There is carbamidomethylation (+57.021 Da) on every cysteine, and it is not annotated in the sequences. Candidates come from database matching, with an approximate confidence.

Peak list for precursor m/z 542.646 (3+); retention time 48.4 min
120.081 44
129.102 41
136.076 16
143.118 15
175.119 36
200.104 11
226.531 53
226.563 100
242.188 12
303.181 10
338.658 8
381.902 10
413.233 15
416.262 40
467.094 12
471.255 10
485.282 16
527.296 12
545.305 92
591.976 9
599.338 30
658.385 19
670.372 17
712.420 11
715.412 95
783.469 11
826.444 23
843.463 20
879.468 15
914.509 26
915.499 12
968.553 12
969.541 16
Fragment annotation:
mz,ion
715.412,y6
545.305,y4
416.262,y3
175.119,y1
599.338,b5
914.509,y8
826.444,y7-NH3
843.463,y7
658.385,y5
413.233,y7-H2O^2+
968.553,b9
527.296,y4-H2O
242.188,b2
200.104,internal AQ
712.420,b6
783.469,b7
303.181,y2
Likeliest peptide: LKEEVIAQGIELQR
Estimated confidence: 0.98
Close rivals: none close
Modifications: none
Elemental formula: C71H124N20O23
Calculated mass: 1624.9148 Da
Share of listed intensity explained: 55%
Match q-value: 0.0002
Order taken from the database: L1-K2, E3-V5

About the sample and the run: Sample species: Fomitopsis pinicola. Digestion enzyme: trypsin. These spectra were measured on Orbitrap Exploris 480.